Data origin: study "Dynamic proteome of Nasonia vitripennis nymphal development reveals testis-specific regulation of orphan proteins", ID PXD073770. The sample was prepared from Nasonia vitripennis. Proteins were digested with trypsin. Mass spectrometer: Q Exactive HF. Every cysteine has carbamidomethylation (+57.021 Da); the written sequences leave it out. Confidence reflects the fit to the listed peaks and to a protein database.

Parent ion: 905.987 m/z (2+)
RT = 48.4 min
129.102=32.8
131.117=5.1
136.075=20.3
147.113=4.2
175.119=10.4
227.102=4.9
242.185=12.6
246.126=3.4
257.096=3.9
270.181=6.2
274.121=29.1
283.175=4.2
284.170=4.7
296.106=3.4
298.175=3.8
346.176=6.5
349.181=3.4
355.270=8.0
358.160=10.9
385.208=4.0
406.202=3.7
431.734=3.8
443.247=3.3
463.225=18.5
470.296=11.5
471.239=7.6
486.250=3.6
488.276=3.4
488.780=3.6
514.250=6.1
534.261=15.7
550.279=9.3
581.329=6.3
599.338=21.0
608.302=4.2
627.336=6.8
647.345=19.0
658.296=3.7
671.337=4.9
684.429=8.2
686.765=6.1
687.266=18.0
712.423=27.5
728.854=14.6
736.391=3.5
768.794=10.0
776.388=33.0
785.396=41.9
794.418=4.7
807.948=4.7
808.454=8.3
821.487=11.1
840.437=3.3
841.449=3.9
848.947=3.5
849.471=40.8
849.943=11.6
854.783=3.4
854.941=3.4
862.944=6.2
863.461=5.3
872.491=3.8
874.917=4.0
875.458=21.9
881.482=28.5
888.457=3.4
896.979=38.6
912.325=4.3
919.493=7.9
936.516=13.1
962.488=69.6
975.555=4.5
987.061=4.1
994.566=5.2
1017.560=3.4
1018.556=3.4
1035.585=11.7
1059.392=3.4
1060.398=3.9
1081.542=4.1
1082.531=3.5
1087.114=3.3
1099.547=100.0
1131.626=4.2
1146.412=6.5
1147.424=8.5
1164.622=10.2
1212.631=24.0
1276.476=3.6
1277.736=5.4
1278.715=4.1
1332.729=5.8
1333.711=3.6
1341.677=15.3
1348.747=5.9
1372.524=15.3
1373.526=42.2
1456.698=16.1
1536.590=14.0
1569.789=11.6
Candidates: {"LKLDEIHSVELAGGSSR": "99%"}
Molecular formula: C77H131N23O27 | Calculated monoisotopic mass: 1809.9585 Da | Explained intensity: 56% | Bond coverage: 14 of 16 | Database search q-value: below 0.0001 | Order not shown by the fragments: L1-K2
Fragment ions: 175.12 y1; 242.19 b2; 349.18 y3; 355.27 b3; 358.16 int LDE; 406.20 y4; 463.23 y5; 470.30 b4; 534.26 y6; 550.28 y11 2+; 581.33 b5-H2O; 599.34 b5; 647.35 y7; 671.34 y13 2+; 684.43 a6; 712.42 b6; 728.85 y14 2+; 776.39 y8; 785.40 y15 2+; 840.44 y16-H2O 2+; 875.46 y9; 896.98 precursor-H2O 2+; 919.49 b8-NH3; 936.52 b8; 962.49 y10; 1017.56 b9-H2O; 1018.56 b9-NH3; 1035.59 b9; 1081.54 y11-H2O; 1082.53 y11-NH3; 1099.55 y11; 1164.62 b10; 1212.63 y12; 1341.68 y13; 1348.75 b12; 1456.70 y14; 1569.79 y15